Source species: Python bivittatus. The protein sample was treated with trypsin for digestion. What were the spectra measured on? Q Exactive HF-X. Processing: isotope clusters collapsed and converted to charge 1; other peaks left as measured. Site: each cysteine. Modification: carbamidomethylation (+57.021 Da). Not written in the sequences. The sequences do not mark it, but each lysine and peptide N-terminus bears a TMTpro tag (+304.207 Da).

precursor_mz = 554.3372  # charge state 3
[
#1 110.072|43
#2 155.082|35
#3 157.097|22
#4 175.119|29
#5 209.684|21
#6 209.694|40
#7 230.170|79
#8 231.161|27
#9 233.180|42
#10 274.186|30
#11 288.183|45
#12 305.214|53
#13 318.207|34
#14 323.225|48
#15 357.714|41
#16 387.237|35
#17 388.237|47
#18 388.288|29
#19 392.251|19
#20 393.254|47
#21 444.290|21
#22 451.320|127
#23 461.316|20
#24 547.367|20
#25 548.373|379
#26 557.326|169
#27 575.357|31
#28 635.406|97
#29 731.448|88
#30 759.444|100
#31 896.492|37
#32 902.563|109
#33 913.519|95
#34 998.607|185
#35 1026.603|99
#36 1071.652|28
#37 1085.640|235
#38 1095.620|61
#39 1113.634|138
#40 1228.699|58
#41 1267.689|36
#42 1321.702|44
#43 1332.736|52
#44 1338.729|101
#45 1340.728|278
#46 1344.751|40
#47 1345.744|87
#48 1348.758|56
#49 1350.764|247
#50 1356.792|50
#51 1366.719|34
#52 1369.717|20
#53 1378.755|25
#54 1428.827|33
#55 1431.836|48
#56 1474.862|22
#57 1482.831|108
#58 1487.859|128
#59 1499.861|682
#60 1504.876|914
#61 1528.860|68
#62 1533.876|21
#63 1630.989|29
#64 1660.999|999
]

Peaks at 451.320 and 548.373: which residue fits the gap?
The separation is 97.053, consistent with proline (P) at residue mass 97.053.

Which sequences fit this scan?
{"RNPSPGLSPK": "99%"}

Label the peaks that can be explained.
451.320 [y1 +K] | 548.373 [y2 +P] | 635.406 [y3 +S] | 318.207 [y3++] | 902.563 [y6 +PGL] | 461.316 [b1 +R] | 231.161 [b1++] | 575.357 [b2 +N] | 288.183 [b2++] | 759.444 [b4 +PS] | 913.519 [b6 +PG] | 1026.603 [b7 +L] | 1113.634 [b8 +S] | 557.326 [b8++] | 896.492 [b6-NH3] | 1095.620 [b8-H2O] | 547.367 [a2] | 731.448 [a4] | 998.607 [a7] | 1085.640 [a8] | 1660.999 [p] | 305.214 [cleaved tag]

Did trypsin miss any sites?
1; cleavage was missed after R1.

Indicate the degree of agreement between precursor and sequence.
Against the calculated m/z of 554.3379, the error is -1.2 ppm.

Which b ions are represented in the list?
b1, b2, b4, b6, b7 and b8.

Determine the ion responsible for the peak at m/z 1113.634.
The ion b8 gives the peak at m/z 1113.634; it corresponds to the first 8 residues (RNPSPGLS), charge 1+.